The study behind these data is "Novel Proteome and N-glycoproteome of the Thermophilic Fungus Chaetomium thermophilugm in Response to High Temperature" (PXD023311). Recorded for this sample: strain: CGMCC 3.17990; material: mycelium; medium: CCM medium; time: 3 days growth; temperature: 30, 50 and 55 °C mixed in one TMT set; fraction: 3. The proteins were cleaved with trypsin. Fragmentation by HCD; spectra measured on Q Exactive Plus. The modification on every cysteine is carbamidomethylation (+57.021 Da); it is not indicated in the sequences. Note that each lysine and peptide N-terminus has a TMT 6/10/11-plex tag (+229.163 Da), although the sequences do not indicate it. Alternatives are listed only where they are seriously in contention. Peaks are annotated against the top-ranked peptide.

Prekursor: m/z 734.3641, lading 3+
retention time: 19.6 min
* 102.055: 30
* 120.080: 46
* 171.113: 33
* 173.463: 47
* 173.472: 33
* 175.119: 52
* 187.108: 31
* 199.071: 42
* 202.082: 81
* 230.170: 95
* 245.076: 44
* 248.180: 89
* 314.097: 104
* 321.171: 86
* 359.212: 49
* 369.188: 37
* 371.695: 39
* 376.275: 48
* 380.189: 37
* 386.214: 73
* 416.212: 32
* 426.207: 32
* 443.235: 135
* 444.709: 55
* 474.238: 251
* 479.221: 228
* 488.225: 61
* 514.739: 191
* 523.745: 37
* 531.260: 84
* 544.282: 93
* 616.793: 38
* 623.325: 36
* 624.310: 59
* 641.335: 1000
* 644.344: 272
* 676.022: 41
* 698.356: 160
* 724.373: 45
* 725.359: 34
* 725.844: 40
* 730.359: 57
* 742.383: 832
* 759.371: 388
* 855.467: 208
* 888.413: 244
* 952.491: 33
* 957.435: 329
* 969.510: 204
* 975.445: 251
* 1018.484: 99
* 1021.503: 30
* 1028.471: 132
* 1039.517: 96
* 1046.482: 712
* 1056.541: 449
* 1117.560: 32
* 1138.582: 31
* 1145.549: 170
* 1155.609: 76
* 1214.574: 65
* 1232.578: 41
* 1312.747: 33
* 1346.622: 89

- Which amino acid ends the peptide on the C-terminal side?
  The residue is arginine (R).

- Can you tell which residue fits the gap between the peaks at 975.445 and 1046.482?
  The observed gap, 71.037, agrees with the residue mass of alanine (A), 71.037.

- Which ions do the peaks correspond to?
  y(7) 641.335, y(8) 742.383, b(8) 1046.482, y(11) 1056.541, b(5) 759.371, b(7)-H2O 957.435, b(4) 644.344, b(7) 975.445, b(2) 474.238, b(6) 888.413, y(9) 855.467, y(10) 969.510, b(9) 1145.549, y(5) 443.235, b(8)-H2O 1028.471, a(8) 1018.484, y(11)-NH3 1039.517, whole tag 230.170, y(6) 544.282, b(11) 1346.622, y(7)²⁺ 321.171, b(3) 531.260, int SN 202.082, y(12) 1155.609, y(4) 386.214, b(10)-H2O 1214.574, y(7)-NH3 624.310, y(1) 175.119, b(1) 359.212, y(8)-H2O 724.373, int DE 245.076, b(10) 1232.578, y(8)²⁺ 371.695, y(4)-NH3 369.188, y(7)-H2O 623.325, y(8)-NH3 725.359, int GL 171.113, y(10)-NH3 952.491, int SNIT 416.212, y(5)-NH3 426.207, a(9) 1117.560, int VS 187.108, y(12)-NH3 1138.582, immonium E 102.055

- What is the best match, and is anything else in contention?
  EN(deam)GLDESAVSNITPTGPGGR (prob. 99%)

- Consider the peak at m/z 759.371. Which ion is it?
  The peak at m/z 759.371 is assigned to b(5), which represents the first 5 residues (ENGLD), charge 1+.

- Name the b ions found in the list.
  b1, b2, b3, b4, b5, b6, b7, b8, b9, b10 and b11.

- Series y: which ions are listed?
  y1, y4, y5, y6, y7, y8, y9, y10, y11 and y12.

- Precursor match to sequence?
  The error is -4.8 ppm relative to the theoretical m/z of 734.3676.